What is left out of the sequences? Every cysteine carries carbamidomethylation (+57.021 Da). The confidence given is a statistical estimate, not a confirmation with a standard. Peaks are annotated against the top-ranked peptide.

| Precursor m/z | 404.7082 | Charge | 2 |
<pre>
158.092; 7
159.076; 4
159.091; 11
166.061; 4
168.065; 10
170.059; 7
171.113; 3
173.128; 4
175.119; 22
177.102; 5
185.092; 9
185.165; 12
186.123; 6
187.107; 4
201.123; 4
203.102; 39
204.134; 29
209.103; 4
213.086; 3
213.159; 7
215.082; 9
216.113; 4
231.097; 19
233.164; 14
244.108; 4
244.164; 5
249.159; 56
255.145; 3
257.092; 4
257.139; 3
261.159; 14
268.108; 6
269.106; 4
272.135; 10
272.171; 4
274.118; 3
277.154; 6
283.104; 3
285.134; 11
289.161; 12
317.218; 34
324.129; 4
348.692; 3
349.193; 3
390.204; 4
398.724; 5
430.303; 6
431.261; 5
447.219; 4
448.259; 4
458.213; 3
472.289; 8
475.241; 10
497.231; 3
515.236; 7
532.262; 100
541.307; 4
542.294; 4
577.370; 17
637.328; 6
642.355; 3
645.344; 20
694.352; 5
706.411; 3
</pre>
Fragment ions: 175.119 y1, 289.161 y3, 475.241 y4, 532.262 y5, 645.344 y6, 277.154 b2, 158.092 y1-NH3, 272.135 y3-NH3, 458.213 y4-NH3, 515.236 y5-NH3, 249.159 a2, 171.113 LG internal, 216.113 GW-CO internal, 244.108 GW internal, 159.091 immonium W
ID: YLGWGGR (99%)
Formula: C38H53N11O9
Calculated mass: 807.4028 Da
Precursor error: -1.1 ppm
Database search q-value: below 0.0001
Protein: Oxidoreductase, zinc-binding dehydrogenase family (SPOA0430, Q5LKF1)
Residues: 269-275
Likely also present: TEFILGK [z=2] - 204.134 y2, 231.097 b2, 317.218 y3, 430.303 y4, 577.370 y5, 706.411 y6

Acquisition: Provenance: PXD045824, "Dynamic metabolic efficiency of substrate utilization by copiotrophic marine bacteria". The study's record names Alteromonas macleodii and Ruegeria pomeroyi DSS-3. Cleavage enzyme: trypsin. The data come from Orbitrap Fusion.